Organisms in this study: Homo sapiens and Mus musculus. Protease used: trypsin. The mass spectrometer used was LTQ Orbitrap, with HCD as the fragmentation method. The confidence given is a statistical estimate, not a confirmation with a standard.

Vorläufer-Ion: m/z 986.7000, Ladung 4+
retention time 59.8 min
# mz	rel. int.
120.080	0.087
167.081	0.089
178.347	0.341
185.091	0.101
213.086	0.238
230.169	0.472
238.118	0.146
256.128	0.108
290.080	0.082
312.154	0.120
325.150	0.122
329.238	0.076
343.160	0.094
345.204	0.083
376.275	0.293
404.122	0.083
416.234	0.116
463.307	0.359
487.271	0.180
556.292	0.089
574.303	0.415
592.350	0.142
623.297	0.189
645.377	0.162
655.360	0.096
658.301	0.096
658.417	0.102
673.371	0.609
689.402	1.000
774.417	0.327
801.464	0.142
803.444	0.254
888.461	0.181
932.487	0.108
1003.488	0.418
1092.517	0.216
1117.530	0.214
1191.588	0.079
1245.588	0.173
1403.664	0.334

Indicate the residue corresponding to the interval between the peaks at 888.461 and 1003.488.
The observed gap, 115.027, agrees with the residue mass of aspartate (D), 115.027.

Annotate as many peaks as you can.
376.275: y(1) +K[TMT6plex]; 463.307: y(2) +S; 592.350: y(3) +E; 689.402: y(4) +P; 345.204: y(4)++; 803.444: y(5) +N; 932.487: y(6) +E; 1092.517: y(7) +C[Carbamidomethyl]; 1191.588: y(8) +V; 1403.664: y(10) +PD; 416.234: b(2) +[TMT6plex]-GE; 487.271: b(3) +A; 574.303: b(4) +S; 673.371: b(5) +V; 774.417: b(6) +T; 888.461: b(7) +N; 1003.488: b(8) +D; 1117.530: b(9) +N; 1245.588: b(10) +Q; 556.292: b(4)-H2O; 655.360: b(5)-H2O; 645.377: a(5); 167.081: int. PS-H2O; 185.091: int. PS; 213.086: int. PD; 238.118: int. PSA-H2O; 256.128: int. PSA; 290.080: int. C[Carbamidomethyl]E; 312.154: int. PDV; 343.160: int. PSAS; 404.122: int. C[Carbamidomethyl]EN; 120.080: imm(F); 230.169: tag ion

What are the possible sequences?
[TMT6plex]-GEASVTNDNQSESSVSTPSASFEPDVC[Carbamidomethyl]ENPESK[TMT6plex]
Chance of being right: 0.99